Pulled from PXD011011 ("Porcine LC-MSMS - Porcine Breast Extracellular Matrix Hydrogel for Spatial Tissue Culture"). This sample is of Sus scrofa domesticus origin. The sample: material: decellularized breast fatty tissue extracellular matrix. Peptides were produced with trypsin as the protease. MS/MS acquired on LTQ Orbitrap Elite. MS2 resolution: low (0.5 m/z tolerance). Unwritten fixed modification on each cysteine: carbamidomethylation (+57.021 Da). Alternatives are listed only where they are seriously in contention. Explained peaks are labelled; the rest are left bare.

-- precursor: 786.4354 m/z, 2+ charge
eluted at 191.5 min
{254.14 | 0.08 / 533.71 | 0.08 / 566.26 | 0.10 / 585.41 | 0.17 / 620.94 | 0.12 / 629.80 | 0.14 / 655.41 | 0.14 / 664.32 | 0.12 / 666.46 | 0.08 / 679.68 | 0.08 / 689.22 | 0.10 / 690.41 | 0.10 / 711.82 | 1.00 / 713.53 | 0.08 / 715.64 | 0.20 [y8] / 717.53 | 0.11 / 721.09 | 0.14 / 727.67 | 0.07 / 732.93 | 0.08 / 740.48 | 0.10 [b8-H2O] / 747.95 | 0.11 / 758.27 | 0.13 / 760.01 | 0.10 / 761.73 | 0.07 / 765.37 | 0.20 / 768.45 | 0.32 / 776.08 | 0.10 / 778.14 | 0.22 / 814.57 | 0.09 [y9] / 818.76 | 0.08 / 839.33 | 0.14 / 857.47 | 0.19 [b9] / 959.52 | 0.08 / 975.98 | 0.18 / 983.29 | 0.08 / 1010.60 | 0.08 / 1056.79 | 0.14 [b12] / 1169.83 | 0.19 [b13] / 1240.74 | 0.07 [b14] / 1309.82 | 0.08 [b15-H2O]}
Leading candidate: AGSLTAQEVGAALASLL
Match confidence: 90%
Mods: none
Formula: C68H118N18O24
Monoisotopic mass: 1570.8566 Da
Error: -0.2 ppm
Explained intensity: 18%
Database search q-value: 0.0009
Peptide ends: one end was not made by the enzyme
Order not shown by the fragments: A1-E8, G10-A12, S15-L17